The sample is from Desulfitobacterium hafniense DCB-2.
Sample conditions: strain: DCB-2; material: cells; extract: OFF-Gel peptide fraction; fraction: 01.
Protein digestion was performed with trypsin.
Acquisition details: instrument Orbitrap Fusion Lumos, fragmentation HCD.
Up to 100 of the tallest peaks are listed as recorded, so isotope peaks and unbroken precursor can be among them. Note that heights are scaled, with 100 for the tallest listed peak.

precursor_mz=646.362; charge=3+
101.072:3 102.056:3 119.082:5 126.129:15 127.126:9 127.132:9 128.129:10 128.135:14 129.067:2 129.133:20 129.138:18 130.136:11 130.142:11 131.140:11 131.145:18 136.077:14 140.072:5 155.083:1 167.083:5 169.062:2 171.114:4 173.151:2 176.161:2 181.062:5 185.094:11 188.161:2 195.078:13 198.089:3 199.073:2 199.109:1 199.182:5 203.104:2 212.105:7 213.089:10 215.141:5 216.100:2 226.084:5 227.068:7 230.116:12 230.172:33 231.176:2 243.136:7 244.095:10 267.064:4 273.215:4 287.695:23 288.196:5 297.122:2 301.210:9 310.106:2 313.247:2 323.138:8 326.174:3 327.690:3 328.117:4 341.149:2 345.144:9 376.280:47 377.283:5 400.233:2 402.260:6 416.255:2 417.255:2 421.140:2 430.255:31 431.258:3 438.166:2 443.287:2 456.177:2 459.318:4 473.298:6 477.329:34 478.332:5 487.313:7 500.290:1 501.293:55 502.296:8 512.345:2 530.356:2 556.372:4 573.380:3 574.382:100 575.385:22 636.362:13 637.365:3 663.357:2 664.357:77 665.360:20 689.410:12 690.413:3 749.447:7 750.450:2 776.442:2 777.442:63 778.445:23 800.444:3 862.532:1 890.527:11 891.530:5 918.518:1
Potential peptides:
* (tmt)-AEAYLIETQDPTK(tmt) (99%)
Elemental formula: C81[13C]8H143N17[15N]2O28; Theoretical neutral mass: 1936.0559 Da; Bonds covered: 11 of 12; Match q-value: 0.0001; Source protein: Major membrane immunogen, membrane-anchored lipoprotein (Dhaf_1503, B8FP30); Neutral mass: 1936.064 Da; Stretches of unproven order: T8-Q9
Peak assignments:
574.382,y3
664.357,b4
777.442,b5
501.293,b3
376.280,y1
477.329,y2
230.172,whole tag
430.255,b2
287.695,y3²⁺
778.445,b5+i
575.385,y3+i
665.360,b4+i
129.133,tag reporter
129.138,tag reporter
131.145,tag reporter
126.129,tag reporter
128.135,tag reporter
136.077,imm. Y
636.362,a4
689.410,y4
230.116,internal TQ
185.094,internal DP-CO
130.136,tag reporter
890.527,b6
130.142,tag reporter
131.140,tag reporter
128.129,tag reporter
213.089,internal DP
244.095,internal QD
301.210,b1
127.126,tag reporter
127.132,tag reporter
345.144,internal TQD
502.296,b3+i
243.136,internal IE
212.105,internal TQ-H2O
749.447,a5
402.260,a2
473.298,a3
478.332,y2+i
288.196,y3²⁺+i
891.530,b6+i
377.283,y1+i
215.141,internal IE-CO
171.114,internal PT-CO
459.318,y2-H2O
556.372,y3-H2O
273.215,a1
102.056,imm. E
690.413,y4+i
431.258,b2+i
637.365,a4+i
800.444,y5-NH3
101.072,imm. Q
750.450,a5+i
341.149,internal QDP
400.233,y5-H2O²⁺
231.176,whole tag+i
216.100,internal QD-CO
199.109,internal PT
862.532,a6
918.518,y6